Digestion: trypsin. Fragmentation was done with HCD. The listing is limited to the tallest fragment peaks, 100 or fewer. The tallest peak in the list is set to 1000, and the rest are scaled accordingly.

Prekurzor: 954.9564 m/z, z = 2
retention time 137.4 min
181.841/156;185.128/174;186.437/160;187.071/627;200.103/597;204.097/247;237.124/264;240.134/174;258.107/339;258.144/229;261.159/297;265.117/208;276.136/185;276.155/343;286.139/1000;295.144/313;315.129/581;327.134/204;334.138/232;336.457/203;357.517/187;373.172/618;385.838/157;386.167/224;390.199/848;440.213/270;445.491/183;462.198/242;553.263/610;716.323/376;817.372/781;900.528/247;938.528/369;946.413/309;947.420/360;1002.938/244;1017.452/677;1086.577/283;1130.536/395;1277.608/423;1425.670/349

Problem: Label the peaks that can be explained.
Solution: y2 +EK 276.16, y3 +N 390.20, y4 +Y 553.26, y5 +Y 716.32, y6 +T 817.37, y7 +E 946.41, y8 +A 1017.45, y9 +L 1130.54, y10 +F 1277.61, b3 +VAD 286.14, y3-NH3 373.17, a3 258.14, LA internal 185.13, AD internal 187.07, AQ internal 200.10, TY-CO internal 237.12, ADA internal 258.11, FL internal 261.16, TY internal 265.12, QF internal 276.14, FF internal 295.14, DAQ internal 315.13, YY internal 327.13, ADAQ internal 386.17, DAQF internal 462.20, y7 iso1 947.42

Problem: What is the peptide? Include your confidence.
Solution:
1. VADAQFFLAETYYNEK [confident]